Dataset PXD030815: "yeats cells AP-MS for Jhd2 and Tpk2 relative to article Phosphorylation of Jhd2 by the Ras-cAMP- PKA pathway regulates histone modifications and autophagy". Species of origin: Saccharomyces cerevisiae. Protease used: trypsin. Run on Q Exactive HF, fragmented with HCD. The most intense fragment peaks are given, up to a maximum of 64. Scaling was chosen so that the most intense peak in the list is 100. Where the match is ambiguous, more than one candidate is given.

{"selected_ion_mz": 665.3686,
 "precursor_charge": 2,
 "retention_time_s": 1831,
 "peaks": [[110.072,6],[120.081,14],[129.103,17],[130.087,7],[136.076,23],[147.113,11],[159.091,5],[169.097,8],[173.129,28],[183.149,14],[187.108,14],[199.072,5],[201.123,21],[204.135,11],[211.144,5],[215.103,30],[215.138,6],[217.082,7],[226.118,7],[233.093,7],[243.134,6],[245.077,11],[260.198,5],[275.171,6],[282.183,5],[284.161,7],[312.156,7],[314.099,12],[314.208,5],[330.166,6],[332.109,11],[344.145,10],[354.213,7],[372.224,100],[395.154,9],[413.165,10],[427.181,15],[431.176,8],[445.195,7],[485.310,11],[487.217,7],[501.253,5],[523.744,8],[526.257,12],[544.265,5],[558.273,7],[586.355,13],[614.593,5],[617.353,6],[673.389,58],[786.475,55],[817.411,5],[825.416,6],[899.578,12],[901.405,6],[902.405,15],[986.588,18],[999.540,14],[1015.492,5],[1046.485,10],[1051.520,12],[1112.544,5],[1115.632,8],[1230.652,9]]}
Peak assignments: 147.11 y(1); 204.14 y(2); 275.17 y(3); 372.22 y(4); 485.31 y(5); 586.36 y(6); 673.39 y(7); 786.48 y(8); 986.59 y(10); 1115.63 y(11); 1230.65 y(12); 215.10 b(2); 344.15 b(3); 431.18 b(4); 544.27 b(5); 129.10 y(1)-H2O; 130.09 y(1)-NH3; 354.21 y(4)-H2O; 413.17 b(4)-H2O; 187.11 a(2); 169.10 int(PA); 173.13 int(SL-CO); 183.15 int(LP-CO); 199.07 int(ES-H2O); 201.12 int(SL); 211.14 int(LP); 215.14 int(TL); 217.08 int(ES); 226.12 int(PAG); 245.08 int(DE); 282.18 int(LPA); 312.16 int(ESL-H2O); 314.10 int(DES-H2O); 314.21 int(SLL); 330.17 int(ESL); 332.11 int(DES); 445.20 int(DESL)
Leading candidate: VDESLLSTLPAGK
Confidence: confident
Could also be: nothing close
Formula: C58H100N14O21
Monoisotopic mass: 1328.7187 Da
Share of listed intensity explained: 71%
Source protein: Cytochrome b-c1 complex subunit 2, mitochondrial (QCR2, P07257)
Protein positions: 201-213
Peptide ends: one end was not made by the enzyme
Residues whose order the peaks leave open: none